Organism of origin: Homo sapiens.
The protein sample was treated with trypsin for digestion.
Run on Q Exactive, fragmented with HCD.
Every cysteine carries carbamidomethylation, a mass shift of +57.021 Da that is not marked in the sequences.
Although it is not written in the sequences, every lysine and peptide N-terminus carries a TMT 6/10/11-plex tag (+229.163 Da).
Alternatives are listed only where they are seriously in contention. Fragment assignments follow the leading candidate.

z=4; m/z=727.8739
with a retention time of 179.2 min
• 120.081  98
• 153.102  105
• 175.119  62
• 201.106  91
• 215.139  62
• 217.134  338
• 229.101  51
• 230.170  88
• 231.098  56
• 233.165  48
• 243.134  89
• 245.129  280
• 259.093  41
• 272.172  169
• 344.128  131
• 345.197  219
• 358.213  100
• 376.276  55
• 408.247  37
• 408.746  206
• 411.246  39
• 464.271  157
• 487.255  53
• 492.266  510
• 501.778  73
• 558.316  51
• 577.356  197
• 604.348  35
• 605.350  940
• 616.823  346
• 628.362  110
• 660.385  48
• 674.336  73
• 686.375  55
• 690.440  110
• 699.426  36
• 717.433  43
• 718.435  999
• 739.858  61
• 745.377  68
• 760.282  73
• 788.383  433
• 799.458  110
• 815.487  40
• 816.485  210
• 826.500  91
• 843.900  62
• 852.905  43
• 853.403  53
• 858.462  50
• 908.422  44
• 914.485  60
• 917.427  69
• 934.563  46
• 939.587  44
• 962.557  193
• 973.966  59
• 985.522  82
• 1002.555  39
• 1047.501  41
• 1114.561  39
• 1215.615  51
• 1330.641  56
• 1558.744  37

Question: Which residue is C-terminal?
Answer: The residue is arginine (R).

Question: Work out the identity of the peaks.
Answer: 120.081 imm F, 175.119 y1, 201.106 int PM-28, 215.139 int LE-28, 217.134 int PF-28, 229.101 int PM, 230.170 intact tag, 231.098 int TE, 243.134 int LE, 245.129 int PF, 259.093 int EE, 272.172 y2, 344.128 int PMD, 345.197 b1, 358.213 int LPF, 408.746 y6(2+), 411.246 y3-17, 464.271 a2, 487.255 int PFLE, 492.266 b2, 501.778 y8(2+), 558.316 y4-17, 577.356 a3, 605.350 b3, 616.823 y10(2+), 674.336 y11(2+), 686.375 y5-17, 690.440 a4, 718.435 b4, 739.858 y12(2+), 788.383 y13(2+), 799.458 y6-17, 815.487 b5, 816.485 y6, 843.900 y14-18(2+), 852.905 y14(2+), 853.403 y14(2+) M+1, 908.422 y15-18(2+), 914.485 y7-17, 917.427 y15(2+), 934.563 a6, 962.557 b6, 973.966 y16(2+), 985.522 y8-17, 1002.555 y8, 1047.501 y17(2+), 1114.561 y9-17, 1215.615 y10-17, 1330.641 y11-17, 1558.744 y13-17

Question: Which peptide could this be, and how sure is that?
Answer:
* DFLLPFLEEPMDTEADLQFRPR [99%]

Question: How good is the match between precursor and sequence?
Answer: The calculated m/z comes out at 727.8743, for an error of -0.5 ppm.